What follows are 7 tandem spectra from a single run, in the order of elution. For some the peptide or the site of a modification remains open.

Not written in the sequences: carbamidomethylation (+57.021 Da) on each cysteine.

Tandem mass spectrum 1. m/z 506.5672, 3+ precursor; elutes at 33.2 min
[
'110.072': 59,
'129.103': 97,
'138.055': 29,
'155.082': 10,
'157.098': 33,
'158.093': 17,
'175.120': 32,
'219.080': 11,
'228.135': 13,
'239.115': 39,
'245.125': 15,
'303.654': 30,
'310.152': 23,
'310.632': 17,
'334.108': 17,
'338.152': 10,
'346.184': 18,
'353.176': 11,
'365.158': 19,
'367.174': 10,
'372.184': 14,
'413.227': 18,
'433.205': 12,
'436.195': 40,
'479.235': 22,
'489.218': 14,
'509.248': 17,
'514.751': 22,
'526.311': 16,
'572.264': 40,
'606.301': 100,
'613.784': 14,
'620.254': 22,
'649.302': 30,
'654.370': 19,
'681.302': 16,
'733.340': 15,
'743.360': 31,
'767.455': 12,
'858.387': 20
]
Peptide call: GVAM(+15.99)N(+0.98)AVDHPYGGGR
Estimated confidence: 0.99
Lower-ranked matches: none
Theoretical neutral mass: 1516.6729 Da; Backbone bonds with an ion: 11 of 14
Labelled peaks: 110.072 = immonium H, 129.103 = a2, 157.098 = b2, 158.093 = y1-NH3, 175.120 = y1, 219.080 = int(AM(+15.99)), 228.135 = b3, 303.654 = y6++, 334.108 = int(AM(+15.99)N(+0.98)), 346.184 = y4, 372.184 = y7++, 479.235 = y9++, 509.248 = y5, 514.751 = y10++, 572.264 = y11++, 606.301 = y6, 649.302 = y13-CH4SO++, 681.302 = y13++, 743.360 = y7, 858.387 = y8

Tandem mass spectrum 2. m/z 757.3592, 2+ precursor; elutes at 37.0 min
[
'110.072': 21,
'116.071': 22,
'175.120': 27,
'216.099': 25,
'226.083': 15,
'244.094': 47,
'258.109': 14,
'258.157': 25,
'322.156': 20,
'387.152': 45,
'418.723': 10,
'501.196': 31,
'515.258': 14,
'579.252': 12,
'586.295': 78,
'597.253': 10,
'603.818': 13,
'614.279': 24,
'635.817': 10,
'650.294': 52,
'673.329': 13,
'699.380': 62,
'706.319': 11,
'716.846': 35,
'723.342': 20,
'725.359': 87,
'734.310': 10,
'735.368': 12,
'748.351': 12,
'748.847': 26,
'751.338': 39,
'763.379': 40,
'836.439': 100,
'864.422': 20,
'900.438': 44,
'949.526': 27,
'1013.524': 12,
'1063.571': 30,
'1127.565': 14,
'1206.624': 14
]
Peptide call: NEE(+14.02)NLHIAQEM(+15.99)R
Estimated confidence: 0.90
Lower-ranked matches: none
Theoretical neutral mass: 1512.6991 Da; Backbone bonds with an ion: 9 of 11
Labelled peaks: 110.072 = immonium H, 175.120 = y1, 216.099 = a2, 226.083 = b2-H2O, 244.094 = b2, 258.109 = int(E(+14.02)N), 258.157 = y2-CH4SO, 322.156 = y2, 387.152 = b3, 501.196 = b4, 515.258 = y4-CH4SO, 579.252 = y4, 586.295 = y5-CH4SO, 597.253 = b5-NH3, 603.818 = y10-CH4SO++, 614.279 = b5, 635.817 = y10++, 650.294 = y5, 699.380 = y6-CH4SO, 723.342 = a6, 725.359 = p-CH4SO++, 734.310 = b6-NH3, 748.351 = p-H2O++, 748.847 = p-NH3++, 751.338 = b6, 763.379 = y6, 836.439 = y7-CH4SO, 864.422 = b7, 900.438 = y7, 949.526 = y8-CH4SO, 1013.524 = y8, 1063.571 = y9-CH4SO, 1127.565 = y9, 1206.624 = y10-CH4SO

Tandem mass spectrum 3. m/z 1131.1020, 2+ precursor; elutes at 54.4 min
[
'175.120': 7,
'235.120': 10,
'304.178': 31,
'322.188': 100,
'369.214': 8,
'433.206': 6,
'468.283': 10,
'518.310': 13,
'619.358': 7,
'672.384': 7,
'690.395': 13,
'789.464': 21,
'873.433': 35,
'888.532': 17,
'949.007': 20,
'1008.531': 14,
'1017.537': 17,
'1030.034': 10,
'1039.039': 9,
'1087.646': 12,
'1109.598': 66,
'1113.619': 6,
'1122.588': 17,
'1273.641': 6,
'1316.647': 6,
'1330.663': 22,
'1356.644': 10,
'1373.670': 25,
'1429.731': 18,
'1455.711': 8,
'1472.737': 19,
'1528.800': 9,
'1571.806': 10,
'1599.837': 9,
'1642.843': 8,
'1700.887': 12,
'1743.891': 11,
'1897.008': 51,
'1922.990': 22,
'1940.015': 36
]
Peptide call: AIHPVTAVVGGQSK(+43.01)PLTEEER
Estimated confidence: 0.80
Lower-ranked matches: none
Labelled peaks: 175.120 = y1, 235.120 = int(HP), 304.178 = b3-H2O, 322.188 = b3, 369.214 = int(PVTA), 433.206 = y3, 468.283 = int(PVTAV), 518.310 = b5, 619.358 = b6, 672.384 = b7-H2O, 690.395 = b7, 789.464 = b8, 873.433 = y7, 888.532 = b9, 1030.034 = y19-H2O++, 1039.039 = y19++, 1122.588 = p-NH3++, 1316.647 = y11, 1356.644 = y12-NH3, 1373.670 = y12, 1455.711 = y13-NH3, 1472.737 = y13, 1571.806 = y14, 1642.843 = y15, 1743.891 = y16, 1922.990 = y18-NH3, 1940.015 = y18

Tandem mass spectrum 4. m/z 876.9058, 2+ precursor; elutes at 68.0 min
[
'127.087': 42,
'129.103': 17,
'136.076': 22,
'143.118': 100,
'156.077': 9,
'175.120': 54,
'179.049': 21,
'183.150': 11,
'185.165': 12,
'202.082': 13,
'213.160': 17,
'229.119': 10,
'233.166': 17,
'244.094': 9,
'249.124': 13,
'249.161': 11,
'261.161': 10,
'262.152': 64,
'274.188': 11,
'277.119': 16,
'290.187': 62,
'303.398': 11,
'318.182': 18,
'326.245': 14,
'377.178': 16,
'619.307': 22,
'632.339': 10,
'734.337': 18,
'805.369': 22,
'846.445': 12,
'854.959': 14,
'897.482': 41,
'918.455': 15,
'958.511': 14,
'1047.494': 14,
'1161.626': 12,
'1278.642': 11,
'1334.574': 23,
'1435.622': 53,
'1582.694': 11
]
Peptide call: unknown

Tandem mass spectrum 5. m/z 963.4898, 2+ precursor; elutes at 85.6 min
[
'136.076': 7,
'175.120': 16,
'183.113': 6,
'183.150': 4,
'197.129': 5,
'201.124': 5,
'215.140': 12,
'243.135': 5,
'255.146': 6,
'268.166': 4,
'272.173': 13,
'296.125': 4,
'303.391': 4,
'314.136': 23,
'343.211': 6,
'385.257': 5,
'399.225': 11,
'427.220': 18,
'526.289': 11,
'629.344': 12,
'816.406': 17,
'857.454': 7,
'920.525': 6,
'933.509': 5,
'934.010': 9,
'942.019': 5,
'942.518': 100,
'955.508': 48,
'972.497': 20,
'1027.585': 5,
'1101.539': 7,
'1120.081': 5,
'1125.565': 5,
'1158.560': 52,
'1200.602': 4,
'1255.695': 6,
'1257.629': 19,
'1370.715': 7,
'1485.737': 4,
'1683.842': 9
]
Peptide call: not identified

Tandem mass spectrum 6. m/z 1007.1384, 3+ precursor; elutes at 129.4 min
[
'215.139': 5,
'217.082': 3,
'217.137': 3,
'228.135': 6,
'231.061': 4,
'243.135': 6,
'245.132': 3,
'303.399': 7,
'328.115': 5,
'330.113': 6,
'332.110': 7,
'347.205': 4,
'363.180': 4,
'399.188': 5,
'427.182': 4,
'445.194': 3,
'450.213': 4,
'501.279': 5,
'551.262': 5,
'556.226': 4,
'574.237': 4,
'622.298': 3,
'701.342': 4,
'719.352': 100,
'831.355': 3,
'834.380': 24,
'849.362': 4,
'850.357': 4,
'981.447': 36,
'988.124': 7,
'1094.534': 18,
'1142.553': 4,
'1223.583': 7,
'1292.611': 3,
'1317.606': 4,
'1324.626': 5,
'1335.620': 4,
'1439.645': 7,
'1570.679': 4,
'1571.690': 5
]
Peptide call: ESDLEE(+14.02)FSK(+14.02)NILM(+15.99)DTELFDPATSGMR
Estimated confidence: 0.55
Lower-ranked matches: ESDLEEFSKNILM(+15.99)D(+14.02)TE(+14.02)LFDPATSGMR (0.10); ESDLEEFSK(+14.02)NILM(+15.99)D(+14.02)TELFDPATSGMR (0.05)
The fragments leave the site open.
Labelled peaks for the leading candidate: 215.139 = int(LE-CO), 217.082 = b2, 228.135 = int(NI), 243.135 = int(LE), 332.110 = b3, 363.180 = y3, 427.182 = b4-H2O, 445.194 = b4, 450.213 = y4, 551.262 = y5, 556.226 = b5-H2O, 574.237 = b5, 622.298 = y6, 701.342 = y7-H2O, 719.352 = y7, 834.380 = y8, 981.447 = y9, 1094.534 = y10, 1223.583 = y11, 1324.626 = y12, 1439.645 = y13

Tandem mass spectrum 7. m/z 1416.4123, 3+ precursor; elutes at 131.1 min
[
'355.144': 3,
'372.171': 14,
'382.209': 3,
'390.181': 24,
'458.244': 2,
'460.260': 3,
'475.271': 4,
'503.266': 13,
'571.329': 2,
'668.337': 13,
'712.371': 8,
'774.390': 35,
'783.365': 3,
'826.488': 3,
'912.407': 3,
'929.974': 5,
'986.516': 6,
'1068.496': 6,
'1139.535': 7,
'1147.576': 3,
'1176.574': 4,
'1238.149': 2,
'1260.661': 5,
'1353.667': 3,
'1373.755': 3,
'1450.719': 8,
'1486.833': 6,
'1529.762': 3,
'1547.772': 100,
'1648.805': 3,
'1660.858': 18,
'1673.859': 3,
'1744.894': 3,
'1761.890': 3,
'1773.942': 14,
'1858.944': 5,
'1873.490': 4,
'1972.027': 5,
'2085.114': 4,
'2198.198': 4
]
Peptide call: MSK(+43.01)IPLICIDPHETPTSVLANIILPPTIAGVEDTGTAYR
Estimated confidence: 0.40
Lower-ranked matches: none
Labelled peaks: 372.171 = b3-H2O, 390.181 = b3, 475.271 = a4, 503.266 = b4, 668.337 = y6, 712.371 = int(PLICID), 774.390 = y15++, 783.365 = y7, 826.488 = b7, 912.407 = y8, 929.974 = b16-H2O++, 986.516 = b8, 1068.496 = y10, 1139.535 = y11, 1353.667 = y13, 1450.719 = y14, 1529.762 = y15-H2O, 1547.772 = y15, 1660.858 = y16, 1773.942 = y17

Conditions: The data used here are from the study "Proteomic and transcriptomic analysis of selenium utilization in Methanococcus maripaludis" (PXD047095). Organism of origin: Methanococcus maripaludis. The study asks which genes and proteins of the methanogenic archaeon Methanococcus maripaludis respond to selenium supply. Five replicate cultures grown with selenite (culture 0) were serially passaged eight times in selenium-free medium (cultures 1 to 8), and the proteome and transcriptome of selenium-adequate and selenium-depleted cells were compared. Selenium sources and putative transporter mutants were further tested with a reporter strain. Sample details: strain: JJ (DSM 2067); genome: CP026606; material: cells; medium: McSe medium. Proteins were cut into peptides with trypsin. MS2 spectra: HCD, acquired on Q Exactive.